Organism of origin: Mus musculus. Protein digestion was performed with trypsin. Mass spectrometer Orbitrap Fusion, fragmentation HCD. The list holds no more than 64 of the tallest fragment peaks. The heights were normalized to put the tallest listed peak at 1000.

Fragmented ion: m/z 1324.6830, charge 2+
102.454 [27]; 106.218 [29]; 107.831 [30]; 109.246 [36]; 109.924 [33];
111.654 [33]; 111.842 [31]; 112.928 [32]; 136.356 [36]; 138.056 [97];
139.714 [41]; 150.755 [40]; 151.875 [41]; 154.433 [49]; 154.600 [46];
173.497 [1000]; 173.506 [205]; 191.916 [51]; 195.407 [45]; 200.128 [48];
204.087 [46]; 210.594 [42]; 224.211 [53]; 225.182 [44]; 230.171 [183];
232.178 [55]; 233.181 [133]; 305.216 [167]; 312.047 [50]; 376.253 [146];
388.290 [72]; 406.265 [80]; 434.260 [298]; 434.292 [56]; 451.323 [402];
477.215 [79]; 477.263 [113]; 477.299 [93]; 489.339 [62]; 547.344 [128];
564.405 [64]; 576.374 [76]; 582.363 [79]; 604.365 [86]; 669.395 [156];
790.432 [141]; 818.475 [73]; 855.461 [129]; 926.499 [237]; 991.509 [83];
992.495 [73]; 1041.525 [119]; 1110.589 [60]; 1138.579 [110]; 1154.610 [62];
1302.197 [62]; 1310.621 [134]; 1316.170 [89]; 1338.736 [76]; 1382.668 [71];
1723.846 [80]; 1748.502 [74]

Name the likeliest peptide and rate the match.
* (tmtpro)-ELGGESNFGDALLDAGESMK(tmtpro) - probable, 90%

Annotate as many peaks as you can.
305.216: intact tag
406.265: a1
434.260: b1
434.292: y1-NH3
451.323: y1
547.344: b2
576.374: a3
582.363: y2
604.365: b3
669.395: y3
790.432: b5
855.461: y5
926.499: y6
991.509: b7
1041.525: y7
1110.589: a8
1138.579: b8
1154.610: y8
1310.621: b10
1316.170: parent-NH3^2+
1338.736: y10

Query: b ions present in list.
b1, b2, b3, b5, b7, b8 and b10.

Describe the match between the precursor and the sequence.
Using the theoretical m/z of 1324.6721, one obtains an error of +8.2 ppm.

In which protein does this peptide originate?
Endophilin-A2 (Sh3gl1, Q62419), residues 103 to 122.

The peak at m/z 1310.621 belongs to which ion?
m/z 1310.621 is b10: the first 10 residues (ELGGESNFGD), charge 1+.